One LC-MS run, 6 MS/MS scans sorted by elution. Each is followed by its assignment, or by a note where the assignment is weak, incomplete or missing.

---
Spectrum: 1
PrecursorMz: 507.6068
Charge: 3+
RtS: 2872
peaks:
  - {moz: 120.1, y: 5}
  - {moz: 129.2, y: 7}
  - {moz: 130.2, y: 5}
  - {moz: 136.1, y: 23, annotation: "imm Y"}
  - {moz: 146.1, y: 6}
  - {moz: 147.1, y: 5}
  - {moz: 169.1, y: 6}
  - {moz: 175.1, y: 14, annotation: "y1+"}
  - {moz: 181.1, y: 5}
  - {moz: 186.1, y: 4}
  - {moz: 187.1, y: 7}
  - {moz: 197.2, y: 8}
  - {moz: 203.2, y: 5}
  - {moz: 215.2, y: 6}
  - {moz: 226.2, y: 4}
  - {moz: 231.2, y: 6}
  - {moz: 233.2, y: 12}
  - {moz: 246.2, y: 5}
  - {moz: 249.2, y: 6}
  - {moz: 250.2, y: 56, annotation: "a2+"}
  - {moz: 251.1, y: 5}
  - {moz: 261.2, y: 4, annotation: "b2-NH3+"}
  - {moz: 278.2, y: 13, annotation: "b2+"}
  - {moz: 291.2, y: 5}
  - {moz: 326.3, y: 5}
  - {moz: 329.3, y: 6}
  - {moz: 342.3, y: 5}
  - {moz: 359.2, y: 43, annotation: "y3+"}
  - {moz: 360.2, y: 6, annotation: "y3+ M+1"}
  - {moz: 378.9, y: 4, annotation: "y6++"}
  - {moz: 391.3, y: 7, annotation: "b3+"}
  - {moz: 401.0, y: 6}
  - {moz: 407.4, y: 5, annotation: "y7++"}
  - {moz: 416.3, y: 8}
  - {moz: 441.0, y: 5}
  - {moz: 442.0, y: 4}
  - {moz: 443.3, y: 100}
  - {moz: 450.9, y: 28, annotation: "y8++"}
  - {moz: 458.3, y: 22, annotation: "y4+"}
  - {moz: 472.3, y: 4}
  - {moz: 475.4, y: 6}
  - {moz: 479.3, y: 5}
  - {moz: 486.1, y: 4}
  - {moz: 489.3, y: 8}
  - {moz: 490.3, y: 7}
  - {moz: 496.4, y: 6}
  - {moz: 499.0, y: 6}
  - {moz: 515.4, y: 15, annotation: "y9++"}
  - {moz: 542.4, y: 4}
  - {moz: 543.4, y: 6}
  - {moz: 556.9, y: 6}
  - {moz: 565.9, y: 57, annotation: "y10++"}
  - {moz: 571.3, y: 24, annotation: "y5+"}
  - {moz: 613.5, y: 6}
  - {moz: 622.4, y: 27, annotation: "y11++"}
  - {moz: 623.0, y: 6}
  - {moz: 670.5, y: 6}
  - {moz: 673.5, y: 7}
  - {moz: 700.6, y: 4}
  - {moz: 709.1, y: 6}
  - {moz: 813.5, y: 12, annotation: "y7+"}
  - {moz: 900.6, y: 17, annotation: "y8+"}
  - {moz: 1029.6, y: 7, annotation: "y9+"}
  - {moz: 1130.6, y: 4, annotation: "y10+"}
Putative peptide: NYITESGK[+57.0215]IVPSR (confidence 0.90)
Modifications: carbamidomethylation on K8; Order not shown by the fragments: N1-Y2, P11-S12

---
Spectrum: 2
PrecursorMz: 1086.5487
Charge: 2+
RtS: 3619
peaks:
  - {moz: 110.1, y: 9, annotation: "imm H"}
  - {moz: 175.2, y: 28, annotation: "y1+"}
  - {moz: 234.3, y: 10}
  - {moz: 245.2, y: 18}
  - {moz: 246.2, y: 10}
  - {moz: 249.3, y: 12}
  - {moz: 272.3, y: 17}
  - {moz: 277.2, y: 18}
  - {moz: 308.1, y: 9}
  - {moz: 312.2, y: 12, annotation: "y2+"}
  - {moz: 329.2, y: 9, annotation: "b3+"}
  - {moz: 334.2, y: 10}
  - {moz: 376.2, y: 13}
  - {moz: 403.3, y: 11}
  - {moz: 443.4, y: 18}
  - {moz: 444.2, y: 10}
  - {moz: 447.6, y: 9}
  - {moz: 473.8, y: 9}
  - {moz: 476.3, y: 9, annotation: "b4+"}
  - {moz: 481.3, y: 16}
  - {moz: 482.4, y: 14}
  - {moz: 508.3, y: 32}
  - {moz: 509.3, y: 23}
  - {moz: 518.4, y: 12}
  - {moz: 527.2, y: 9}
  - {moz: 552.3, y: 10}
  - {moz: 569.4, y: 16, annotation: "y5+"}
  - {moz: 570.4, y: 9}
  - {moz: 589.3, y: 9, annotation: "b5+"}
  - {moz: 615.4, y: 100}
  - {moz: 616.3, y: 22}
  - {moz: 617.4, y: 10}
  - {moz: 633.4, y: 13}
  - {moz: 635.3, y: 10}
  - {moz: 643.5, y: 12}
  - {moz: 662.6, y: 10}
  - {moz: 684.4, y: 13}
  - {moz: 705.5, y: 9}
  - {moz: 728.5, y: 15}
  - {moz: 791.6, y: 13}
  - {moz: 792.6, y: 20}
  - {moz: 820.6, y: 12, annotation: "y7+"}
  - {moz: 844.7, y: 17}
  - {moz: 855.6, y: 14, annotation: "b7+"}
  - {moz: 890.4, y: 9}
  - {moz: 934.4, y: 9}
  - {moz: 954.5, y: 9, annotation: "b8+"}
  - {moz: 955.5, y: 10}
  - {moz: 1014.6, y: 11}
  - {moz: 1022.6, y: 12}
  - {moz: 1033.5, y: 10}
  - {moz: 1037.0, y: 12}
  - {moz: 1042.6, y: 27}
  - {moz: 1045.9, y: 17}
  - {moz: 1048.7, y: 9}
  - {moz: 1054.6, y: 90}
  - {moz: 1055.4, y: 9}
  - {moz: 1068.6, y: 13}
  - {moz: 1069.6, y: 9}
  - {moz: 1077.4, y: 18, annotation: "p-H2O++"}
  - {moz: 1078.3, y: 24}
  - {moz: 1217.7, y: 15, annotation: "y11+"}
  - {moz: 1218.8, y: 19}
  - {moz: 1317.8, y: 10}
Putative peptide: WAAM[+15.9949]LHEVGLNINHSGLHR at M+1 (confidence 0.75); alternatively WAAM[+15.9949]LHEVGLNIN[+0.9840]HSGLHR (confidence 0.10); alternatively WAAM[+15.9949]LHEVGLN[+0.9840]INHSGLHR (confidence 0.10)
Either deamidation, or the instrument picked a heavier isotope.

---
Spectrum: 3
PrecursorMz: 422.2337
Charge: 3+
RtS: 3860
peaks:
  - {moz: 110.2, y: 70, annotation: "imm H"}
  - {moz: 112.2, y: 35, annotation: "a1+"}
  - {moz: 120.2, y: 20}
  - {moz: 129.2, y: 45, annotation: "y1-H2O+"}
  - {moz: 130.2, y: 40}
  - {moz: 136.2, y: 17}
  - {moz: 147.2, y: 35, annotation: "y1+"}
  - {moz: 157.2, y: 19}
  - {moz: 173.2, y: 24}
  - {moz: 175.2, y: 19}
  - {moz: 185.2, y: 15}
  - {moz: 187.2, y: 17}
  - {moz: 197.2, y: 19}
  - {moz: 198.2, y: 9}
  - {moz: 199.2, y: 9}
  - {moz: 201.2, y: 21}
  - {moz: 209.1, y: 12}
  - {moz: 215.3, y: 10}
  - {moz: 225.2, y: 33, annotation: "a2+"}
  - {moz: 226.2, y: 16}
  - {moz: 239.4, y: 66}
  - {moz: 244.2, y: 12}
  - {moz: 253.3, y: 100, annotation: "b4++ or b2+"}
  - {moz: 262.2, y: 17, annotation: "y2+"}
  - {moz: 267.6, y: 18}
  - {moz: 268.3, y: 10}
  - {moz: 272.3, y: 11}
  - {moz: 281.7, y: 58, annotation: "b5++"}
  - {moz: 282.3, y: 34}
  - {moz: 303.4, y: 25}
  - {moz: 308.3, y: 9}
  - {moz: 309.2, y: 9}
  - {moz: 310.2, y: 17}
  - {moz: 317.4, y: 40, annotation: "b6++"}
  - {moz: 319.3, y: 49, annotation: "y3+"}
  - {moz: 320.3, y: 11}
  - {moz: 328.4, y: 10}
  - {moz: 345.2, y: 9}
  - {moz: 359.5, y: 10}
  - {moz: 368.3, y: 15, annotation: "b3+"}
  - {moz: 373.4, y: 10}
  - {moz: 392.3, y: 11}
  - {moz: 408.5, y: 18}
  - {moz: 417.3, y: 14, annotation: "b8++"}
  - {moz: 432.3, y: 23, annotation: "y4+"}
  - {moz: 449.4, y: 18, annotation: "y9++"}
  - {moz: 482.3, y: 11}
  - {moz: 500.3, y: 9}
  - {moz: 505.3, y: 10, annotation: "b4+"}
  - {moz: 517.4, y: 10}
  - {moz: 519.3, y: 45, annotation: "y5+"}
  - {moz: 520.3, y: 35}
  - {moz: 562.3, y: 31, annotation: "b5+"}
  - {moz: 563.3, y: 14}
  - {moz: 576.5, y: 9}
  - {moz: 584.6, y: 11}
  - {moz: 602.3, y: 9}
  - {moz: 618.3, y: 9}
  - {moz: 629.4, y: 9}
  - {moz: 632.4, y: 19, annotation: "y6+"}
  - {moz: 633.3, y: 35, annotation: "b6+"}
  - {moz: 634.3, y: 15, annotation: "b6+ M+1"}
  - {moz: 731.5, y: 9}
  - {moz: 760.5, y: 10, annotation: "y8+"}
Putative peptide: [+26.0157]-ILDHGAISLGDK (confidence 0.90)
Modifications: an acetaldehyde adduct on the N-terminus; Order not shown by the fragments: I1-D3

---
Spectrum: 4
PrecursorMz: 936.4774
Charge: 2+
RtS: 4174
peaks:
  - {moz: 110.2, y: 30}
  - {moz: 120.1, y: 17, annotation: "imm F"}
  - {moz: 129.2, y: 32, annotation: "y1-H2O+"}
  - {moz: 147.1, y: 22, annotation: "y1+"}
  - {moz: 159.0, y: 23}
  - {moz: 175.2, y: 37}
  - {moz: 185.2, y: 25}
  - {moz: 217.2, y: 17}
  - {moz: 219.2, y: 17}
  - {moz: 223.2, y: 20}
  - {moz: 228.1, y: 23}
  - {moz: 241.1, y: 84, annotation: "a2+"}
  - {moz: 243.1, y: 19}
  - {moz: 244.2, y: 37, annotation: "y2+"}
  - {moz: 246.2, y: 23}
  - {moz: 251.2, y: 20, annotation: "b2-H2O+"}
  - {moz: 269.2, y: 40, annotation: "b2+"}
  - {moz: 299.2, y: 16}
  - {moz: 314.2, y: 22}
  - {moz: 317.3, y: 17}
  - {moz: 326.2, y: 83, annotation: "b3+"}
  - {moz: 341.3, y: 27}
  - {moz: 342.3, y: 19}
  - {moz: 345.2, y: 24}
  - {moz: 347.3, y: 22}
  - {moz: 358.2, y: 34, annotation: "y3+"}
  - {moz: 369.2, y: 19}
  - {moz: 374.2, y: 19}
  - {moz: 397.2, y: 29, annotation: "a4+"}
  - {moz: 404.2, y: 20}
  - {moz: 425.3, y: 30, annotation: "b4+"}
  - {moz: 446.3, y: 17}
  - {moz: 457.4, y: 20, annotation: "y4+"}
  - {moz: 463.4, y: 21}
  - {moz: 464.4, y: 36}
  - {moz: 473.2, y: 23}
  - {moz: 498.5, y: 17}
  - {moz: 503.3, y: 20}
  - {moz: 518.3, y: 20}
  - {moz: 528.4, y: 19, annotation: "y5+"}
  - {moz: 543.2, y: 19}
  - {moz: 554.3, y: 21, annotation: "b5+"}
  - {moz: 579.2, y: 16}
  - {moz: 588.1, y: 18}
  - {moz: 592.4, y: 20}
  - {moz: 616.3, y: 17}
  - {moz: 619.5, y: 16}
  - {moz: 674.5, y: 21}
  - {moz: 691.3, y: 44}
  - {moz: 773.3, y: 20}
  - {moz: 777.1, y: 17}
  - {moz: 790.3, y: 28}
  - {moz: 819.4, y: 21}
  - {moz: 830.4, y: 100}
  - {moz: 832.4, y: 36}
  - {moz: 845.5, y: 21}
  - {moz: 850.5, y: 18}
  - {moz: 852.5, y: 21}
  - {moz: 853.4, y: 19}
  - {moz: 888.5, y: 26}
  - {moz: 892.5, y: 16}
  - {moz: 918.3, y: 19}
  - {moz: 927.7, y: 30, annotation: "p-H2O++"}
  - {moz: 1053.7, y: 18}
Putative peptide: [+26.0157]-EIGVETGGSNVQFAVNPK (confidence 0.90)
Modifications: an acetaldehyde adduct on the N-terminus; Order not shown by the fragments: E1-I2, T6-F13

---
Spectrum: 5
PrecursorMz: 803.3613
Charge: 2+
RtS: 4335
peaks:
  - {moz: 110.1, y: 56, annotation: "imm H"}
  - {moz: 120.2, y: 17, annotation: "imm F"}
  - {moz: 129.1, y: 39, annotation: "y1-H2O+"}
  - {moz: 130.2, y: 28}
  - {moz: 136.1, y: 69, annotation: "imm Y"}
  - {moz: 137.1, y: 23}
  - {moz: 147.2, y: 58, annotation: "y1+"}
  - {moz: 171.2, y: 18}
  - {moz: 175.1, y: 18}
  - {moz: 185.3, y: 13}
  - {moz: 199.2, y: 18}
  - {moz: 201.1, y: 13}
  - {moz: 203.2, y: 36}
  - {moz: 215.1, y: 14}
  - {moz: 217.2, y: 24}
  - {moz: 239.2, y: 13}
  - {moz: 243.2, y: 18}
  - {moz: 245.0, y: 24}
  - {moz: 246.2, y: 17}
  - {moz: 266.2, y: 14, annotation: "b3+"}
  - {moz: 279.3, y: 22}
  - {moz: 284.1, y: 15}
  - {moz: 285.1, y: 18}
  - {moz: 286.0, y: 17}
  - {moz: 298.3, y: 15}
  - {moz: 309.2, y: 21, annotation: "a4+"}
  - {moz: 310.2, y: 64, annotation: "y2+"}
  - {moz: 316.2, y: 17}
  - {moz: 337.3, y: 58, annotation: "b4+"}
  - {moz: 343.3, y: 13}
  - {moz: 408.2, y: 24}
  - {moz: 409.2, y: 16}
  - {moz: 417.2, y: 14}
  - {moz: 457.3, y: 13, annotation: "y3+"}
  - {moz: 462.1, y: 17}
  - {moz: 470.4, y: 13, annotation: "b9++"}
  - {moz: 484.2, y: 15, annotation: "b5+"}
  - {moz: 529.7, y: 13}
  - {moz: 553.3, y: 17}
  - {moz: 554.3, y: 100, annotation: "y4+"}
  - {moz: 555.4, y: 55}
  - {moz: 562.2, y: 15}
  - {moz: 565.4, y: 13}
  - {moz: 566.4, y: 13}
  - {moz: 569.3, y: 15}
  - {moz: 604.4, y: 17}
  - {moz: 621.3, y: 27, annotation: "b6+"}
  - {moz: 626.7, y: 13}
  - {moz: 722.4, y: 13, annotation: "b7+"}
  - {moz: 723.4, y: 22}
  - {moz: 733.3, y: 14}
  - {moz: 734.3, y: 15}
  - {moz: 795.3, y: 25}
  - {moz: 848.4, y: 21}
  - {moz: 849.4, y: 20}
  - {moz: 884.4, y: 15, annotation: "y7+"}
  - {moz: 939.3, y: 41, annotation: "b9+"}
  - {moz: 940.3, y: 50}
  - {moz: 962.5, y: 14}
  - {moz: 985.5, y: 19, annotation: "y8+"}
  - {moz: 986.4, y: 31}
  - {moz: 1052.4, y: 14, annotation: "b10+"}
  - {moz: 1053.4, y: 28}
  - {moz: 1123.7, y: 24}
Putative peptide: GGEAFHTGC[+57.0215]IPFYK + a sodium ion in place of a proton (+21.982 Da) (site open) (confidence 0.90)

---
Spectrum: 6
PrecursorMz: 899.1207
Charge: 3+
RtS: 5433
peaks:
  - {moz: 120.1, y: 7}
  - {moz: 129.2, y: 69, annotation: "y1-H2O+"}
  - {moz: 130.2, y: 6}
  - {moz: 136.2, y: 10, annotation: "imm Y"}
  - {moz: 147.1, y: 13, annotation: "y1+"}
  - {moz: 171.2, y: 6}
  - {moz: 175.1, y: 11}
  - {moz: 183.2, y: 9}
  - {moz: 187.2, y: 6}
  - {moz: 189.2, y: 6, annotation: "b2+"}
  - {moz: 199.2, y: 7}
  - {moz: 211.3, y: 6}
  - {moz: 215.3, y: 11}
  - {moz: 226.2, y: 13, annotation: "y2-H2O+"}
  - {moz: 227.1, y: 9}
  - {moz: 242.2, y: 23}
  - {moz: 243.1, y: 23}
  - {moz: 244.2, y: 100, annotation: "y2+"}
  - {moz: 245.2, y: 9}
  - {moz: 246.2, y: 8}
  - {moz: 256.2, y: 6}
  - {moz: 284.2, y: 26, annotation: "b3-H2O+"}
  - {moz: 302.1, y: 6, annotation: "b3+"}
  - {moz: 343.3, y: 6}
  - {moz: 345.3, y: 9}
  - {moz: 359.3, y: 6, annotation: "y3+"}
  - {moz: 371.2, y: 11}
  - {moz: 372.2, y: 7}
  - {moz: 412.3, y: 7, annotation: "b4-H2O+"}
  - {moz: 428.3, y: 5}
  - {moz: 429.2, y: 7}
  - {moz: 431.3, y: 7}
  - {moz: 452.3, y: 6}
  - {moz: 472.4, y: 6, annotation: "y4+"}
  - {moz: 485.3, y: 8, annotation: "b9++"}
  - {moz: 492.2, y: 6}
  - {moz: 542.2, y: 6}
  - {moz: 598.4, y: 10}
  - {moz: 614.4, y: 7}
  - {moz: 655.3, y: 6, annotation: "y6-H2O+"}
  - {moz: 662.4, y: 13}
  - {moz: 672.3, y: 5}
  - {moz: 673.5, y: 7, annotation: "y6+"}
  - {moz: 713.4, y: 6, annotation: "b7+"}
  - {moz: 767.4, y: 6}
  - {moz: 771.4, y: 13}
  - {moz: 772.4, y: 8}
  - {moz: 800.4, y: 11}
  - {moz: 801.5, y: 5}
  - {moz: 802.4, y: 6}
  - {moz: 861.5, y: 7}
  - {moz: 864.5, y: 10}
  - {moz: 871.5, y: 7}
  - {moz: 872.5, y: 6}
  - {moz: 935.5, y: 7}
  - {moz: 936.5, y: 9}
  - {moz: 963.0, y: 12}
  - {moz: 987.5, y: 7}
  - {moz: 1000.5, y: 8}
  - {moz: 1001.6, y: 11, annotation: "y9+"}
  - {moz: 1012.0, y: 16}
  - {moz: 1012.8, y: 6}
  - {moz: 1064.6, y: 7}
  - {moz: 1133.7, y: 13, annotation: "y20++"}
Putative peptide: STLKPEGQQALDQLYSQLSNLDPK + a sodium ion in place of a proton (+21.982 Da) (site open) (confidence 0.90)

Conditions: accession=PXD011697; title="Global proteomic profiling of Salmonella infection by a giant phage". Sample conditions: organism: Salmonella enterica serovar Typhimurium; material: cells; medium: M9CA medium with glucose. The peptides come from proteins digested with trypsin. Measured on Orbitrap Fusion Lumos. The fragment scans are low resolution (about ±0.5 m/z).